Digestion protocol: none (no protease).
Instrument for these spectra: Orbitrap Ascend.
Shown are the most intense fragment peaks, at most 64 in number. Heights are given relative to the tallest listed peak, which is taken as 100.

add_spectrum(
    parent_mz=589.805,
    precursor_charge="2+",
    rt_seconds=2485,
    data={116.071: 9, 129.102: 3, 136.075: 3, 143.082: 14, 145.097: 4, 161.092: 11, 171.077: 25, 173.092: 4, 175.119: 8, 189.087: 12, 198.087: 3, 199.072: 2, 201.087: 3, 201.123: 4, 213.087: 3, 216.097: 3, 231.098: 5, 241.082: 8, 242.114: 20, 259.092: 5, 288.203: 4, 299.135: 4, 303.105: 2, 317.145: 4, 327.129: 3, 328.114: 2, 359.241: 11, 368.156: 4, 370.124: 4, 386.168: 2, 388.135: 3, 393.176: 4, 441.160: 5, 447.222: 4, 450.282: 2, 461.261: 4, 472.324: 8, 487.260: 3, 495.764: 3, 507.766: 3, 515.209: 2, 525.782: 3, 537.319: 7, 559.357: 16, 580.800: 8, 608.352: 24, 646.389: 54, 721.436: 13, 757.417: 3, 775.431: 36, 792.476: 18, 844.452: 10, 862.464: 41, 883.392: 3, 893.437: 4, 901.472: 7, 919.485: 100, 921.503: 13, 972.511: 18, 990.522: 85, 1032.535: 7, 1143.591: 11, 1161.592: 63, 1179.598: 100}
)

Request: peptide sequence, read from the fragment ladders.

Precursor (2+) at m/z 589.805: neutral mass 1177.595 Da.

y series, C-terminal end first, starting from the mass of water plus a proton (19.018):
y1 175.119: +156.101 = R
y2 288.203: +113.084 = L/I
y3 359.241: +71.038 = A
y4 472.324: +113.083 = L/I
y5 559.357: +87.033 = S
y6 646.389: +87.032 = S
y7 775.431: +129.042 = E
y8 862.464: +87.033 = S
y9 919.485: +57.021 = G
y10 990.522: +71.037 = A
The last y ion falls 188.08 short of MH+, which corresponds to a gap, perhaps G + M, or S + T

b ladder (N-terminus first), start = proton (1.007):
b2 189.087: +188.080 = a gap, perhaps G + M, or S + T
b 317.145: +128.058 = a gap, perhaps Q, or A + G

Partial sequence: <gap 188.080>AGSESSLALR. Any L could be I.

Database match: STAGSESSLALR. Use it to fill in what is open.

188.080 Da is ST, whose residues add up to 188.080.
The whole peptide comes to 1177.594 Da, against 1177.595 measured.

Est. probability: 0.99
Fragment assignments:
919.485,y9
990.522,y10
646.389,y6
862.464,y8
775.431,y7
171.077,b2-H2O
242.114,b3-H2O
972.511,y10-H2O
559.357,y5
189.087,b2
359.241,y3
161.092,a2
844.452,y8-H2O
580.800,precursor-H2O^2+
175.119,y1
472.324,y4
901.472,y9-H2O
299.135,b4-H2O
288.203,y2
173.092,internal-TA
317.145,b4
145.097,internal-TA-CO
201.123,internal-SL
495.764,y10^2+
757.417,y7-H2O
216.097,internal-AGS
198.087,internal-AGS-H2O
386.168,b5-H2O
515.209,b6-H2O